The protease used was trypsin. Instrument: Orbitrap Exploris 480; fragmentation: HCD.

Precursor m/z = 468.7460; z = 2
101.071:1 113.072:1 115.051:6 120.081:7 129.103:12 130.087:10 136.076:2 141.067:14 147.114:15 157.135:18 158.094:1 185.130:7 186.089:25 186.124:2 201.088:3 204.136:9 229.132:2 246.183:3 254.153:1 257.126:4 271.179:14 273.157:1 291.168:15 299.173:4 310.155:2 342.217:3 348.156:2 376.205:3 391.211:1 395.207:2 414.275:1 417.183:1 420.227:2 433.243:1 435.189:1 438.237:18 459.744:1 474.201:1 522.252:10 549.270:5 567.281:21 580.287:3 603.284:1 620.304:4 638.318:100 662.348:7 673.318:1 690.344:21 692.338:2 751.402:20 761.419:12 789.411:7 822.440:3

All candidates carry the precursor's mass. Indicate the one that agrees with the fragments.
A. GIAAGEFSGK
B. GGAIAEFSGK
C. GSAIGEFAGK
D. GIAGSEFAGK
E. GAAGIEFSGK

B, namely GGAIAEFSGK. A count of matched b and y ions gives 5 for A, 12 for B, 2 for C, 4 for D and 6 for E.

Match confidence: firm, 99%
Peaks accounted for:
* 115.051 = b2
* 120.081 = F immonium
* 129.103 = y1-18
* 130.087 = y1-17
* 147.114 = y1
* 157.135 = int(AI-28)
* 158.094 = a3
* 185.130 = int(AI)
* 186.089 = b3
* 186.124 = y2-18
* 201.088 = int(AE)
* 204.136 = y2
* 271.179 = a4
* 273.157 = y3-18
* 291.168 = y3
* 299.173 = b4
* 348.156 = int(AEF)
* 376.205 = y7^2
* 420.227 = y4-18
* 435.189 = int(AEFS)
* 438.237 = y4
* 459.744 = parent-18^2
* 549.270 = y5-18
* 567.281 = y5
* 620.304 = y6-18
* 638.318 = y6
* 751.402 = y7
* 822.440 = y8